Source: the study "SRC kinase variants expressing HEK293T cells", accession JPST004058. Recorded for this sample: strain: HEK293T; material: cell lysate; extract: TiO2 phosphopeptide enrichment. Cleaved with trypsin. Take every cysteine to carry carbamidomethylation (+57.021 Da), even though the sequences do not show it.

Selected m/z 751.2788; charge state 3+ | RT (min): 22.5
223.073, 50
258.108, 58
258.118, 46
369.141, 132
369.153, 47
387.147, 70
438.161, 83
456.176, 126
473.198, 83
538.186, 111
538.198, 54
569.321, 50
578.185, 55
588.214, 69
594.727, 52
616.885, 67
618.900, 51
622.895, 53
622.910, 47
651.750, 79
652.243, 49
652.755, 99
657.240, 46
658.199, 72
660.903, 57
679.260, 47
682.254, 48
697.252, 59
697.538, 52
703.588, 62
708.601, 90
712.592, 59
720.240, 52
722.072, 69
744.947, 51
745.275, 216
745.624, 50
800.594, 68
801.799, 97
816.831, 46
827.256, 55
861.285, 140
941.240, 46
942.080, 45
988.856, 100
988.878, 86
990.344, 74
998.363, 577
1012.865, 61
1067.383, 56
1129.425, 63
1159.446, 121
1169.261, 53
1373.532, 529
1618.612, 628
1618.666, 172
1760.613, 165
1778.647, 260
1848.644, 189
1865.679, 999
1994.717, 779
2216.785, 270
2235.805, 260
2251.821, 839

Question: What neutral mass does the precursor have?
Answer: Neutral mass: 2250.815 Da; formula: (m/z − 1.00728) × 3.

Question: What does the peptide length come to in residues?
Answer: Length: 16 residues.

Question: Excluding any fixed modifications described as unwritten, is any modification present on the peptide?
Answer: Yes. Present: phosphorylation on Y13 and phosphorylation on Y14.

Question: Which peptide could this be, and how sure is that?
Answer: EQESCNMANIREY[Phospho]Y[Phospho]ER (0.99)

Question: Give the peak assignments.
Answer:
1865.679  y(13)+
2251.821  prec+
1994.717  y(14)+
1618.612  y(11)+
1373.532  y(9)+
1778.647  y(12)+
745.275  prec-H2O+++
1848.644  y(13)-NH3+
861.285  b(7)-H2O+
369.141  b(3)-H2O+
456.176  b(4)-H2O+
1159.446  b(10)-H2O+
538.186  y(6)++
988.856  y(14)-H2O++
651.750  y(8)++
387.147  b(3)+
258.108  b(2)+
594.727  y(7)++

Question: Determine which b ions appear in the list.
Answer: b2 and b3.

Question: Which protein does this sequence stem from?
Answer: U3 small nucleolar RNA-associated protein 6 homolog (UTP6, Q9NYH9), residues 520 to 535.

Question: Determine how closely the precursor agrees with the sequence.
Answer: Theoretical m/z 751.2777; mass error +1.5 ppm.